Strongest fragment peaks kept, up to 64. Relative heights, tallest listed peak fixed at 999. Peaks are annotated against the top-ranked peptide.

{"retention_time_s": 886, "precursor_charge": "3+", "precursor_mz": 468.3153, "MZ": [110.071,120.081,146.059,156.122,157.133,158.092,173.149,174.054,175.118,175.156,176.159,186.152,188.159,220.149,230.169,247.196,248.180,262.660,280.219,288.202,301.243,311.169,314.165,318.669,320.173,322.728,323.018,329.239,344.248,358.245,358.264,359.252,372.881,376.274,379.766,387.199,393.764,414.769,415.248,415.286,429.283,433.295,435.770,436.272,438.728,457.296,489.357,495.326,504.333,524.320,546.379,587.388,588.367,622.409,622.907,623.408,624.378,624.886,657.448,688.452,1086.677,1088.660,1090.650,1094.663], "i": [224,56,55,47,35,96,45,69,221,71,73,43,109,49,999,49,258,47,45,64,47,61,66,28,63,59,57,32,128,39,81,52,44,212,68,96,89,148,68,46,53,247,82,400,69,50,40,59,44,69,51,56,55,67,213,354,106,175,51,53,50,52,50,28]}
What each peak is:
230.169 whole tag
322.728 b2++
358.245 b3++
358.264 y1-H2O
359.252 y1-NH3
376.274 y1
393.764 b4++
415.286 y2-H2O
429.283 b5++
433.295 y2
546.379 y3
688.452 y5
Possible sequences:
1. [+229.1629]-K[+229.1629]GAAALGK[+229.1629], probability 90%
Mods: a TMT 6/10/11-plex tag on the N-terminus, a TMT 6/10/11-plex tag on K1 and a TMT 6/10/11-plex tag on K8
Elemental formula: C55[13C]12H118N13[15N]3O15
Calculated monoisotopic mass: 1401.9276 Da
Precursor error: -2.5 ppm
Matched intensity: 30%
Bond coverage: 6 of 7
Source protein: DNA polymerase delta subunit 3 (Pold3, Q9EQ28)
Location: 441-448
Protein's organism: Mus musculus
Precursor neutral mass: 1401.924 Da
Order taken from the database: K1-G2

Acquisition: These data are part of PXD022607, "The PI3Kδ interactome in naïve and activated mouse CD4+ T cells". The sample is from Mus musculus. Recorded for this sample: material: CD4+ T cell blasts; extract: streptavidin affinity purification; mixed: p110δ-AviTag vs control pull-down, unstimulated vs TCR-stimulated. Digestion: trypsin. The instrument in this experiment was Q Exactive Plus; ions were fragmented by HCD.